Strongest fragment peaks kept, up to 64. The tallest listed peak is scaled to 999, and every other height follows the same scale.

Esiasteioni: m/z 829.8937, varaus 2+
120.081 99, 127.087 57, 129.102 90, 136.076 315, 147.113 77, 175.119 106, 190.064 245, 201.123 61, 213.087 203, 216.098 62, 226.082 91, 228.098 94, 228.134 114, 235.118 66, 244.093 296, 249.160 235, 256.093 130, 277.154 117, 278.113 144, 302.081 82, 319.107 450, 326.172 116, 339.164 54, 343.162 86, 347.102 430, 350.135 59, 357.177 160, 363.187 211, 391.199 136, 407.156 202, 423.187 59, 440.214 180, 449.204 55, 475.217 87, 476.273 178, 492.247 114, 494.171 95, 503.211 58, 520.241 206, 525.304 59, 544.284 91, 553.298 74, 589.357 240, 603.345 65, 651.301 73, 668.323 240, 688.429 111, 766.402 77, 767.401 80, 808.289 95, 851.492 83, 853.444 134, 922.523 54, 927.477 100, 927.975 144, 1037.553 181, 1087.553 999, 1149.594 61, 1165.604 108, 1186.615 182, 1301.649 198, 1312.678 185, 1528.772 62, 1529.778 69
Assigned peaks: y1 147.113, y3 363.187, y4 476.273, y5 589.357, y6 688.429, y7 851.492, y8 922.523, y9 1037.553, y10 1165.604, y11 1312.678, b2 347.102, b3 494.171, b6 808.289, y1-H2O 129.102, a1 190.064, a2 319.107, int. DAY 350.135, int. DAYV 449.204, imm(F) 120.081, imm(Y) 136.076
First choice: (+57.02)-C(+57.02)EFQDAYVLLSEK - 70%; or C(+57.02)E(+57.02)FQDAYVLLSEK - 15%
The fragments leave the site open.
Protein: 60 kDa heat shock protein, mitochondrial (HSPD1, P10809); Location: 237-249

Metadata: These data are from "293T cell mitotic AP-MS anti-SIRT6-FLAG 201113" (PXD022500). Taxonomy: Homo sapiens. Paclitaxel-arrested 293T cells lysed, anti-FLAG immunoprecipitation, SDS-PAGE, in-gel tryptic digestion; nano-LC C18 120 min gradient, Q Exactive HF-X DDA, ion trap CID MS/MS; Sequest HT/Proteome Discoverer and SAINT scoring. Sample conditions: strain: HEK293T; material: cells; treatment: paclitaxel (mitotic arrest); time: mitosis; medium: DMEM with 10% fetal bovine serum; extract: anti-FLAG immunoprecipitation, in-gel digest. The digestion used trypsin. Fragment ions were generated by HCD.